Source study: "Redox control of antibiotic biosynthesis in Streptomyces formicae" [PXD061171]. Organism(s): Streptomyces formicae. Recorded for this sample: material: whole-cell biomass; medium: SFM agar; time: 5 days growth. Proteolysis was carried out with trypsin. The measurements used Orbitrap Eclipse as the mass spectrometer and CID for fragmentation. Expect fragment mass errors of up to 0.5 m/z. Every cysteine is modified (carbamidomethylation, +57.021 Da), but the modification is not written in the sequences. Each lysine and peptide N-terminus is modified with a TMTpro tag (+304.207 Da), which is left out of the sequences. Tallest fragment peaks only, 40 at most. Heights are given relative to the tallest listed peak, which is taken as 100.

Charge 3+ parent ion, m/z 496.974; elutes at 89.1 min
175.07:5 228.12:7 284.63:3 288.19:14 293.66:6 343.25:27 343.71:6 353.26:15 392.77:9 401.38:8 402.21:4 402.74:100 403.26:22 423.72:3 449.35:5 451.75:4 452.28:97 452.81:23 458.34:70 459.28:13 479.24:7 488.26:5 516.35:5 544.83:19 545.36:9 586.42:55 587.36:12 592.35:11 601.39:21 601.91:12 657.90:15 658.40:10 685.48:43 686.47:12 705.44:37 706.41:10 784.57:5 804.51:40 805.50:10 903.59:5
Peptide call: SAELVVQGLLR 99%
Molecular formula: C60[13C]7H118N16[15N]2O19; Explained intensity: 85%; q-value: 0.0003; Source protein: NAD kinase (nadK, A0ABY3WWW8); Position in protein: 33-43; Species: Streptomyces formicae; Residues the ladder does not order: S1-E3
Explained peaks:
- 175.07: y1
- 288.19: y2
- 293.66: y5++
- 343.25: y6++
- 353.26: b4++
- 392.77: y7++
- 401.38: y3
- 402.74: b5++
- 449.35: y8++
- 452.28: b6++
- 458.34: y4
- 459.28: y4 isotope
- 516.35: b7++
- 544.83: b8++
- 586.42: y5
- 587.36: y5 isotope
- 592.35: b3
- 601.39: b9++
- 657.90: b10++
- 685.48: y6
- 686.47: y6 isotope
- 705.44: b4
- 706.41: b4 isotope
- 784.57: y7
- 804.51: b5
- 805.50: b5 isotope
- 903.59: b6